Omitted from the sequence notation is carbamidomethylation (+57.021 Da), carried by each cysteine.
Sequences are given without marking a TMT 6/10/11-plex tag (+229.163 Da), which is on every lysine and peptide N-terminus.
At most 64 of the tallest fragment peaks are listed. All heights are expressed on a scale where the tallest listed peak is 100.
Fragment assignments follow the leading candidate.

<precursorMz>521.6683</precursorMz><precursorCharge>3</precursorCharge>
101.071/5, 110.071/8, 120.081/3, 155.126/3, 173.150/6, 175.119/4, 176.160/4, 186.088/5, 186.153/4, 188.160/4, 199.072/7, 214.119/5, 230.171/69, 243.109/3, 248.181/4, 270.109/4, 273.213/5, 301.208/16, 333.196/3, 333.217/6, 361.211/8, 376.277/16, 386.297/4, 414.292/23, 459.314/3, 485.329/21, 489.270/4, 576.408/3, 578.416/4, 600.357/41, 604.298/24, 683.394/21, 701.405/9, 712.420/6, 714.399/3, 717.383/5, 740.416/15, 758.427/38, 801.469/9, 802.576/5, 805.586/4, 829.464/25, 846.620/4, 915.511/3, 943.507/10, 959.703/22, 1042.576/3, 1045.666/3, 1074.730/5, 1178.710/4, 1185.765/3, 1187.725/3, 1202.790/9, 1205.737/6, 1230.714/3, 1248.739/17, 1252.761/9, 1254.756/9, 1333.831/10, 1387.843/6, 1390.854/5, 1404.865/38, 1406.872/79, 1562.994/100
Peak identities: 376.277 is y1; 846.620 is y3; 959.703 is y4; 1074.730 is y5; 1202.790 is y6; 361.211 is b1; 489.270 is b2; 604.298 is b3; 717.383 is b4; 1187.725 is b6; 1185.765 is y6-NH3; 333.217 is a1; 1562.994 is parent; 101.071 is imm Q; 230.171 is tag ion
Top hit: MQDLLKK
Certainty: good
Modified residues: only the fixed ones | Chemical formula: C62[13C]12H130N13[15N]3O17S | Mass error: -0.2 ppm | Explained intensity: 35% | Backbone bonds with an ion: 5 of 6 | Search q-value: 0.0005 | Protein: Caspase-7 (CASP7, P55210) | Protein positions: 119-125 | Protein's organism: Homo sapiens | Precursor neutral mass: 1561.983 Da | Residues whose order the peaks leave open: L5-K6

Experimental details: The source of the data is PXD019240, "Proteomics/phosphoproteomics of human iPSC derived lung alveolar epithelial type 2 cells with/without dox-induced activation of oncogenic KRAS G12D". Taxon: Homo sapiens. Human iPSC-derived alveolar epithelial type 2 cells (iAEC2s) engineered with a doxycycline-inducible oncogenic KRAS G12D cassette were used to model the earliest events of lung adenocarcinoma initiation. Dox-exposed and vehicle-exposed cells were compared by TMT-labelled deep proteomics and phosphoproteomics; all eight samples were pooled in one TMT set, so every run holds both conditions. Sample conditions: strain: iPSC line with NKX2-1 GFP and SFTPC tdTomato reporters; material: iPSC-derived alveolar epithelial type 2 cells; genotype: doxycycline-inducible KRAS G12D in AAVS1; extract: whole proteome; tmt mix: doxycycline vs vehicle. Protein digestion was performed with trypsin. The mass spectrometer used for acquisition was Q Exactive HF-X. The peak lists were processed by MaxQuant, which moves fragments of known charge to their 1+ m/z.